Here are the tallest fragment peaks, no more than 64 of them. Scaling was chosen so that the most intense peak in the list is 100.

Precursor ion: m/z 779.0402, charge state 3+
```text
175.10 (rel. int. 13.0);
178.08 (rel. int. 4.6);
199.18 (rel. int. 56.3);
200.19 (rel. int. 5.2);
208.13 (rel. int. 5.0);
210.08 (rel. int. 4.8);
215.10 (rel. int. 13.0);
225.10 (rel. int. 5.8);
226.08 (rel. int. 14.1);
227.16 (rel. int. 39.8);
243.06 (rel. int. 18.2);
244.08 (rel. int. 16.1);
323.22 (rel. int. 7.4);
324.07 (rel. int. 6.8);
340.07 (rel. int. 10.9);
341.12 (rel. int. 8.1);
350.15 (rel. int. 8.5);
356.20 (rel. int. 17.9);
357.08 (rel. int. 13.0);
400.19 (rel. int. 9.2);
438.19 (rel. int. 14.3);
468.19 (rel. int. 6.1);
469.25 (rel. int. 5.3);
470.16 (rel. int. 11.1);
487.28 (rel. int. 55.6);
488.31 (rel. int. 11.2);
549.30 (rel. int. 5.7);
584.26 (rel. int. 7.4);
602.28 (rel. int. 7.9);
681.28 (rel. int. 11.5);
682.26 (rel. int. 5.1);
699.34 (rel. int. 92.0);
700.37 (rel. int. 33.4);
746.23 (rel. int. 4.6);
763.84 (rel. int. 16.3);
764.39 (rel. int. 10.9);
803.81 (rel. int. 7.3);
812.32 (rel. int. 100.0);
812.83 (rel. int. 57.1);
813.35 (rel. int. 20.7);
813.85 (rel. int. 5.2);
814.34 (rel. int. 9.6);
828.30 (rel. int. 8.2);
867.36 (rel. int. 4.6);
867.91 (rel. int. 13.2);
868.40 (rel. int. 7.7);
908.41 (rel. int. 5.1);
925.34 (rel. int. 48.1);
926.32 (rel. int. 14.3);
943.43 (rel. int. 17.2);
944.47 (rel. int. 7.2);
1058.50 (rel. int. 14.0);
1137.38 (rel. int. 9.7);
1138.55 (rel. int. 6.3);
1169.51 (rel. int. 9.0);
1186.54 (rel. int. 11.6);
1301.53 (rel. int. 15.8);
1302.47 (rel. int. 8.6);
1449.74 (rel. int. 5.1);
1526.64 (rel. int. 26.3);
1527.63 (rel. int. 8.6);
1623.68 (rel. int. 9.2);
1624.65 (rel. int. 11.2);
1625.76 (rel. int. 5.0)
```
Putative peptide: LLELDQPPQDQDEDPDSPKR - high, 99%
Elemental formula: C98H155N27O39; Theoretical neutral mass: 2334.0975 Da; Backbone bonds with an ion: 13 of 19; Precursor neutral mass: 2334.099 Da
Annotated peaks:
175.10 → y1+
400.19 → y3+
487.28 → y4+
602.28 → y5+
699.34 → y6+
350.15 → y6++
943.43 → y8+
1058.50 → y9+
1186.54 → y10+
1301.53 → y11+
1526.64 → y13+
763.84 → y13++
1623.68 → y14+
812.32 → y14++
227.16 → b2+
356.20 → b3+
470.16 → y4-NH3+
681.28 → y6-H2O+
1169.51 → y10-NH3+
199.18 → a2+
488.31 → y4+ 13C
682.26 → y6-H2O+ 13C
700.37 → y6+ 13C
944.47 → y8+ 13C
1302.47 → y11+ 13C
1527.63 → y13+ 13C
1624.65 → y14+ 13C

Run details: Proteins were cut into peptides with trypsin. The fragmentation method was HCD. Low-resolution MS/MS; allow 0.5 m/z on fragment masses.